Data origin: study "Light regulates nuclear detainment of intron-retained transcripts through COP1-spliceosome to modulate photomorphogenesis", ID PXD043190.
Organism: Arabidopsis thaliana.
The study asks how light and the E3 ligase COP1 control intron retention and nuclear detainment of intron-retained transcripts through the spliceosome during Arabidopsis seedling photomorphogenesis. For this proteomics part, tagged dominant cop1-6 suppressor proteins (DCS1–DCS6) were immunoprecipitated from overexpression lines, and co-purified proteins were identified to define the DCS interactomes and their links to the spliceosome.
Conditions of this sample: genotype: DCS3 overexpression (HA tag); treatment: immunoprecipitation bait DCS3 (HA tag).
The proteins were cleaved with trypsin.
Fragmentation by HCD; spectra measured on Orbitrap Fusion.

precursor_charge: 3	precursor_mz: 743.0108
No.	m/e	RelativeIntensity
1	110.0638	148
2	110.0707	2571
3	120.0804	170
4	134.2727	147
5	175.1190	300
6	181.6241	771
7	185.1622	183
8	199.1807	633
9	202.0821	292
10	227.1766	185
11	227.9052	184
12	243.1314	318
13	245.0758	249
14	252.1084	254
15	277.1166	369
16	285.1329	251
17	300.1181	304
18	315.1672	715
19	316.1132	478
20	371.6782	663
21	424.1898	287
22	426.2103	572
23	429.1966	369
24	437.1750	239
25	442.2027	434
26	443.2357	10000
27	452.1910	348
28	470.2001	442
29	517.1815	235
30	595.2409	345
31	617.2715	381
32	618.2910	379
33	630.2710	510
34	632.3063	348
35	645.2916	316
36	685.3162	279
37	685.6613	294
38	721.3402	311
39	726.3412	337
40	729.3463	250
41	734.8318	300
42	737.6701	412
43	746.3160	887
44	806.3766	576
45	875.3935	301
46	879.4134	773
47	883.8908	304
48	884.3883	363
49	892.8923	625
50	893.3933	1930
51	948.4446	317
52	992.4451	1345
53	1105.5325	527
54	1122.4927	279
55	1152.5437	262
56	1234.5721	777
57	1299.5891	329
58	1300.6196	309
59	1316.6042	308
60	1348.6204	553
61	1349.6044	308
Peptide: SSGTHFEFVIENHPSDPGNR
Chance of being right: 99%
Elemental formula: C96H139N29O33
Error: +0.7 ppm
Measured neutral mass: 2226.011 Da
Peak assignments: 110.07 -> imm. H; 120.08 -> imm. F; 175.12 -> y1+; 252.11 -> NH internal; 277.12 -> FE internal; 285.13 -> HF internal; 300.12 -> PSD internal; 371.68 -> y7++; 424.19 -> FEF internal; 426.21 -> y4-NH3+; 437.18 -> HPSD internal; 442.20 -> a5+; 443.24 -> y4+; 452.19 -> b5-H2O+; 470.20 -> b5+; 617.27 -> b6+; 618.29 -> y11++; 645.29 -> y6+; 734.83 -> b13-NH3++; 746.32 -> b7+; 879.41 -> y8+; 883.89 -> b16-H2O++; 884.39 -> b16-NH3++; 892.89 -> b16++; 992.45 -> b9+; 1105.53 -> b10+; 1122.49 -> y10+; 1234.57 -> b11+; 1348.62 -> b12+